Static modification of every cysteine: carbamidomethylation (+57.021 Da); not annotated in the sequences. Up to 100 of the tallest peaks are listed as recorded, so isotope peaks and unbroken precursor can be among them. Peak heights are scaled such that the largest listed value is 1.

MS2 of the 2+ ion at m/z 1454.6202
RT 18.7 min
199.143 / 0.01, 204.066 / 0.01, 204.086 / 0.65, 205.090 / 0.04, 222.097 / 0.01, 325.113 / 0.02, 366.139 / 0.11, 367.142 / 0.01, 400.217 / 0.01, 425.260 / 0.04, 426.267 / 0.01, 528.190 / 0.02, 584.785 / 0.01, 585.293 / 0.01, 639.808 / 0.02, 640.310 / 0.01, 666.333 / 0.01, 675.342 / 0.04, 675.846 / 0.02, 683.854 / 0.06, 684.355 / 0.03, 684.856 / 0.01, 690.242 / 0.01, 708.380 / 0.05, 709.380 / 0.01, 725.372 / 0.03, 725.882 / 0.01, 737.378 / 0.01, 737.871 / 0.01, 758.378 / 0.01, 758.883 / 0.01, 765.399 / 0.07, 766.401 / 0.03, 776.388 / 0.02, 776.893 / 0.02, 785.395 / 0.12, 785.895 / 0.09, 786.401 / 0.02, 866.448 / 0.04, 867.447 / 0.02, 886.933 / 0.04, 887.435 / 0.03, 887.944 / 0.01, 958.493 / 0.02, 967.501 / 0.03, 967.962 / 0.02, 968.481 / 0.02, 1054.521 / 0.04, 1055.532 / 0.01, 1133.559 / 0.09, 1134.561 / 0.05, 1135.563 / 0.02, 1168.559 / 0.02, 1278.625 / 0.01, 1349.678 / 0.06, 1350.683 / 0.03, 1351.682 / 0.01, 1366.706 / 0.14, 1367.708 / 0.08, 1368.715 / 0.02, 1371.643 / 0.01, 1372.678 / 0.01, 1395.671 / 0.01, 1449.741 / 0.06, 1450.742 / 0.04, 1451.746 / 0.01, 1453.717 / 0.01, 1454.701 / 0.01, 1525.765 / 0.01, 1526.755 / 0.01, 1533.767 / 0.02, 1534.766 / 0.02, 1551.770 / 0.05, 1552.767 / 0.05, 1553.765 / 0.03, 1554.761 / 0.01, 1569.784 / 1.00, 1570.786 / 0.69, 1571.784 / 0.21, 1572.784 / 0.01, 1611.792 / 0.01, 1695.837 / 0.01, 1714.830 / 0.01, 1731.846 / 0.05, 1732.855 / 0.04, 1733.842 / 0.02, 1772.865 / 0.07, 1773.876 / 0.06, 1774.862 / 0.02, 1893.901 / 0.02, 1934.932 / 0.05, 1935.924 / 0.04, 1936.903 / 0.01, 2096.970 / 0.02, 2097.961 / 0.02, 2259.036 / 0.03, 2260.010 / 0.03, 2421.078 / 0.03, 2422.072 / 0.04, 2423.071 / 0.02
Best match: VVN(HexNAc2Hex7)STTGPGEHLR at M+1
Estimated probability: 90%
Also possible: n/a
PTMs: an N-glycan of composition HexNAc2Hex7 on N3 | Theoretical neutral mass: 2906.2286 Da | Intensity explained: 77% | Bonds covered: 7 of 12 | Observed mass: 2907.226 Da (M+1 peak)
Annotation: 204.086 oxonium HexNAc; 205.090 oxonium HexNAc iso1; 366.139 oxonium HexHexNAc; 367.142 oxonium HexHexNAc iso1; 425.260 y3; 426.267 y3 iso1; 528.190 oxonium Hex2HexNAc; 683.854 Y0²⁺; 684.355 Y0²⁺ iso1; 684.856 Y0²⁺ iso2; 708.380 y6; 709.380 y6 iso1; 765.399 y7; 766.401 y7 iso1; 785.395 Y1²⁺; 785.895 Y1²⁺ iso1; 786.401 Y1²⁺ iso2; 866.448 y8; 867.447 y8 iso1; 886.933 Y2²⁺; 887.435 Y2²⁺ iso1; 887.944 Y2²⁺ iso2; 967.501 y9; 967.962 Y3²⁺; 1054.521 y10; 1055.532 y10 iso1; 1168.559 y11; 1366.706 Y0; 1367.708 Y0 iso1; 1368.715 Y0 iso2; 1569.784 Y1; 1570.786 Y1 iso1; 1571.784 Y1 iso2; 1572.784 Y1 iso3; 1772.865 Y2; 1773.876 Y2 iso1; 1934.932 Y3; 1935.924 Y3 iso1; 2096.970 Y4; 2097.961 Y4 iso1; 2259.036 Y5

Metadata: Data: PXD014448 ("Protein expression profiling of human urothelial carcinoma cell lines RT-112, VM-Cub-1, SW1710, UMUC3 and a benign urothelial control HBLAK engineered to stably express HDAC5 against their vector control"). Sample species: Homo sapiens. The study examines how stable lentiviral overexpression of HDAC5 changes the proteome of four urothelial carcinoma cell lines (RT112, VM-Cub-1, SW1710, UM-UC-3), each compared with its vector-only control. A benign immortalized urothelial cell line (HBLAK) with vector only was included as a non-cancerous reference. Cells lysed in urea/thiourea/CHAPS buffer, proteins stacked in acrylamide gel, in-gel trypsin digestion; label-free LC-MS on Ultimate 3000 RSLC with 2 h gradient and Q Exactive Plus, data-dependent top10; MaxQuant LFQ. Conditions of this sample: strain: HBLAK; material: cultured cells; genotype: empty vector control; health: benign urothelial; medium: CnT-Prime epithelial culture medium. Proteins were subjected to digestion with trypsin. The experiment used HCD for fragmentation.